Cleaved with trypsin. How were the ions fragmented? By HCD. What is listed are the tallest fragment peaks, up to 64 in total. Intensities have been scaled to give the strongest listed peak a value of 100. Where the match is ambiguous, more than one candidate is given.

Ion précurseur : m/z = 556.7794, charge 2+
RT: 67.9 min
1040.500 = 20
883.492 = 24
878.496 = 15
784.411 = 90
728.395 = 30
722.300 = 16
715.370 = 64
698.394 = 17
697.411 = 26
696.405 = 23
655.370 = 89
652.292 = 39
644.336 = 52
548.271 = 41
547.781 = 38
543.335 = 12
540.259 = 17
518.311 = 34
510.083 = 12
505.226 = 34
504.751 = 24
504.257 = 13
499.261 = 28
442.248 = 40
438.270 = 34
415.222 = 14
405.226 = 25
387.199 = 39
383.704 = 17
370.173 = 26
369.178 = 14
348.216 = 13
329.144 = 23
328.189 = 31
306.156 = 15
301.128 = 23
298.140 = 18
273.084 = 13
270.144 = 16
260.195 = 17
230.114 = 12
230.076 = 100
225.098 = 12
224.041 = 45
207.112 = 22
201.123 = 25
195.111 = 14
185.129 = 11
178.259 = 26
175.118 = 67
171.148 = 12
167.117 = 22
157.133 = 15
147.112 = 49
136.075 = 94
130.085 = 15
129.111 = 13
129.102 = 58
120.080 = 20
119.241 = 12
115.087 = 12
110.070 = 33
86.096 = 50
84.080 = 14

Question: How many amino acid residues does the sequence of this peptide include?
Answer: Length: 9 residues.

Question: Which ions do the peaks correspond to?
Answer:
175.118	y1 +R
306.156	y2 +M
405.226	y3 +V
518.311	y4 +L
655.370	y5 +H
328.189	y5++
784.411	y6 +E
883.492	y7 +V
442.248	y7++
499.261	y8++ +N
230.076	b2 +DN
329.144	b3 +V
383.704	y6-H2O++
547.781	precursor-H2O++
548.271	precursor-NH3++
86.096	imm. L/I
110.070	imm. H

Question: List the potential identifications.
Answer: DNVEHLVMR
Posterior probability: 99%